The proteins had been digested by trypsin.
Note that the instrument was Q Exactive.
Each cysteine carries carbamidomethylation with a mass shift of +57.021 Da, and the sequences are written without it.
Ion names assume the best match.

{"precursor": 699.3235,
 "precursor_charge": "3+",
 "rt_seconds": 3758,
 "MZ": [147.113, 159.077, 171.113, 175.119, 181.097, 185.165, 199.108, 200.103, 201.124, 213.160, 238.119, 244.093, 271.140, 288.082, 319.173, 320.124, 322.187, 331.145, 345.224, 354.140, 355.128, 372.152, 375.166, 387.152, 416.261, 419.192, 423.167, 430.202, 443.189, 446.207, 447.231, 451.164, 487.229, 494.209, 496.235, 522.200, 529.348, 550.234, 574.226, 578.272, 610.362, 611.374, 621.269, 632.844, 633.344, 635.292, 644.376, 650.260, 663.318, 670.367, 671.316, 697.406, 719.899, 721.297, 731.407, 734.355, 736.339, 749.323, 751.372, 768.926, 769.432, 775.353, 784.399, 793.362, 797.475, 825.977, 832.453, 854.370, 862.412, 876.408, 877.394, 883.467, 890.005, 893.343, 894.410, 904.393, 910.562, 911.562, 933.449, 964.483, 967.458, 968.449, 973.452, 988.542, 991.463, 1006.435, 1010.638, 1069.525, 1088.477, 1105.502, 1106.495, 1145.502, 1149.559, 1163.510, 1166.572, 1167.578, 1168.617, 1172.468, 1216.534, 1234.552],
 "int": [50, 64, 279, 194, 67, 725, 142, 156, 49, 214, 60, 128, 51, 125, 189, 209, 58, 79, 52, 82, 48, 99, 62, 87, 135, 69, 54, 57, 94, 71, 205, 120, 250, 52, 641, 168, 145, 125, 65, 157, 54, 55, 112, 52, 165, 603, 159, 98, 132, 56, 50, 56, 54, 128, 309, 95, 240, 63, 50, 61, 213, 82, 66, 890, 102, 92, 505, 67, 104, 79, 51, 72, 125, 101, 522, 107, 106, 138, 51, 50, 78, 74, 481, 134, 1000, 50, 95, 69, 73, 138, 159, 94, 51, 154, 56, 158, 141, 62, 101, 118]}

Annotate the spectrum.
y1 +R	175.12
y3 +GS	319.17
y4 +Q	447.23
y5 +M	578.27
y6 +G	635.29
y7 +T	736.34
y8 +G	793.36
y9 +T	894.41
y10 +P	991.46
y10 2+	496.24
y11 +D	1106.50
y12 +G	1163.51
y13 +A	1234.55
b2 +VI	213.16
b6	663.32
b7 +A	734.36
b8 +Q	862.41
b9 +A	933.45
b11 +GD	1105.50
y4-NH3	430.20
y8-H2O	775.35
y10-H2O 2+	487.23
y12-H2O	1145.50
y13-H2O	1216.53
b10-NH3	973.45
b11-NH3	1088.48
a2	185.17
internal TG	159.08
internal PT-CO	171.11
internal PT-H2O	181.10
internal PT	199.11
internal AQ	200.10
internal AGD	244.09
internal AQA	271.14
internal DGF	320.12
internal MAQ	331.15
internal QAGD	372.15
internal DGFM	451.16

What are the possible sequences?
VIDGFMAQAGDPTGTGMQGSR
Est. probability: 99%

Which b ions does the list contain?
b2, b6, b7, b8, b9 and b11.

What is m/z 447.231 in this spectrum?
The peak at m/z 447.231 is assigned to y4, which represents the last 4 residues (QGSR), charge 1+.